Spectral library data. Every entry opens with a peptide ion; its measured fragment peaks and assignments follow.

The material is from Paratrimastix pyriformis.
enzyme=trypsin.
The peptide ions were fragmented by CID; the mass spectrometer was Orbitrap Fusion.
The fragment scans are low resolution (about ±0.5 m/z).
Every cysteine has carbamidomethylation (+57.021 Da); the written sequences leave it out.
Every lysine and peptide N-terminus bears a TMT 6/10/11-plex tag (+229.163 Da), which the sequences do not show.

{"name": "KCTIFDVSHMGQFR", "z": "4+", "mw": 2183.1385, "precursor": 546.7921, "MZ": [269.2, 306.3, 376.3, 388.3, 422.7, 424.7, 431.7, 432.6, 450.2, 464.5, 467.5, 470.8, 472.4, 480.6, 481.4, 482.5, 490.3, 495.7, 498.5, 501.0, 505.3, 506.3, 507.2, 508.3, 510.4, 514.5, 516.3, 525.8, 527.7, 528.9, 530.6, 535.3, 536.2, 538.0, 540.9, 554.9, 560.0, 579.1, 584.6, 611.5, 612.5, 613.8, 615.4, 621.8, 638.2, 639.2, 640.2, 652.1, 658.1, 661.9, 670.7, 676.4, 690.4, 691.5, 696.5, 705.1, 705.8, 706.7, 743.0, 765.1, 774.0, 775.4, 776.5, 862.4], "h": [1, 1, 2, 24, 3, 2, 7, 1, 1, 1, 1, 3, 5, 1, 42, 1, 1, 2, 1, 5, 1, 2, 42, 7, 19, 2, 17, 2, 1, 2, 2, 1, 2, 5, 1, 2, 3, 2, 2, 2, 100, 2, 1, 4, 30, 10, 1, 1, 2, 23, 3, 9, 2, 2, 24, 26, 31, 2, 1, 2, 3, 6, 1, 3], "label": ["", "", "", "y6^2", "", "b3^2", "y7^2", "", "", "", "", "", "", "", "y8^2 or b4^2", "", "", "", "", "", "", "", "y4", "y4 13C", "b9-H2O^3", "", "b9^3", "", "", "", "", "", "", "", "", "b5^2", "", "", "", "", "y10^2 or b6^2", "", "", "", "y5", "y5 13C", "", "", "", "b7^2", "", "", "", "", "b8-H2O^2", "", "b8^2", "", "", "", "b9^2", "y6", "y6 13C", "y7"]}
Confidence: secure, 99%

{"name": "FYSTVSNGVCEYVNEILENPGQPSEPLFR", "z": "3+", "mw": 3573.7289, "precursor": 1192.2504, "MZ": [532.3, 533.3, 540.2, 621.4, 639.8, 710.2, 728.3, 809.4, 827.6, 845.5, 846.6, 914.3, 915.3, 973.6, 981.0, 982.4, 989.8, 990.5, 991.5, 1003.4, 1028.5, 1029.9, 1031.5, 1038.2, 1046.1, 1046.9, 1085.6, 1086.8, 1103.7, 1127.7, 1128.6, 1129.5, 1150.4, 1152.6, 1156.7, 1158.8, 1168.0, 1216.2, 1224.6, 1225.3, 1241.7, 1242.7, 1243.6, 1265.8, 1293.0, 1310.6, 1344.8, 1348.6, 1357.4, 1358.2, 1365.7, 1366.4, 1370.7, 1371.8, 1420.8, 1473.7, 1474.9, 1483.8, 1484.7, 1636.8, 1637.7, 1735.9, 1736.8, 1979.2], "h": [12, 5, 3, 3, 4, 3, 4, 3, 20, 100, 37, 3, 3, 6, 6, 5, 8, 22, 4, 3, 7, 4, 3, 6, 5, 12, 7, 3, 4, 48, 18, 11, 4, 3, 5, 3, 10, 5, 8, 10, 19, 15, 3, 3, 4, 3, 5, 3, 12, 4, 11, 18, 8, 3, 4, 7, 5, 3, 4, 3, 4, 7, 5, 4], "label": ["y4", "y4 13C", "b2", "y11^2", "", "", "b4", "", "b5", "y7", "y7 13C", "", "", "y8", "b15-H2O^2", "", "b15^2", "", "", "", "b7", "", "", "", "", "b16^2", "b8", "b8 13C", "", "y10", "y10 13C", "", "", "", "a9", "", "b18^2", "", "b19^2 or y11-NH3", "", "y11", "y11 13C", "", "", "", "", "b10", "", "", "", "b22^2 or y24-H2O^2", "", "y12", "y12 13C", "", "b11", "", "y13", "", "b12", "", "b13", "b13 13C", ""]}
Confidence: secure, 99%

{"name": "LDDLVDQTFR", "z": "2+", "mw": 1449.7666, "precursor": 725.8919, "MZ": [230.2, 305.1, 315.3, 343.3, 376.3, 423.3, 458.3, 459.1, 473.1, 476.1, 533.3, 534.3, 551.2, 552.3, 553.2, 556.3, 572.3, 573.3, 574.2, 615.8, 626.5, 650.5, 666.1, 686.3, 691.0, 694.0, 694.7, 699.1, 703.8, 704.9, 707.3, 708.3, 709.7, 713.4, 714.3, 715.0, 717.0, 757.5, 759.0, 763.0, 765.3, 785.4, 842.7, 878.5, 899.6, 900.5, 902.0, 975.4, 976.4, 993.5, 1028.5, 1085.6, 1108.6, 1111.6, 1129.6, 1221.7, 1258.7, 1276.7, 1278.8, 1292.7, 1293.7, 1294.7, 1295.7, 1296.7], "h": [6, 2, 3, 6, 2, 2, 29, 2, 3, 2, 12, 9, 89, 4, 2, 4, 2, 69, 4, 2, 2, 2, 6, 13, 3, 3, 2, 2, 12, 28, 2, 2, 2, 3, 3, 4, 23, 3, 2, 2, 5, 16, 2, 62, 3, 100, 3, 2, 2, 28, 7, 3, 16, 5, 7, 5, 3, 6, 2, 5, 5, 4, 15, 8], "label": ["", "y2-NH3", "a1", "b1", "", "y3", "b2", "b2 13C", "", "", "y4-H2O", "", "y4", "y4 13C", "", "", "", "b3", "b3 13C", "", "", "", "", "b4", "", "", "", "", "", "", "", "", "", "", "", "", "prec-H2O^2", "a5", "", "", "y6", "b5", "", "y7", "", "b6", "", "y8-H2O", "y8-NH3", "y8", "b7", "", "y9", "b8-H2O", "b8", "", "b9-H2O", "b9", "", "", "", "", "", ""]}
Confidence: secure, 99%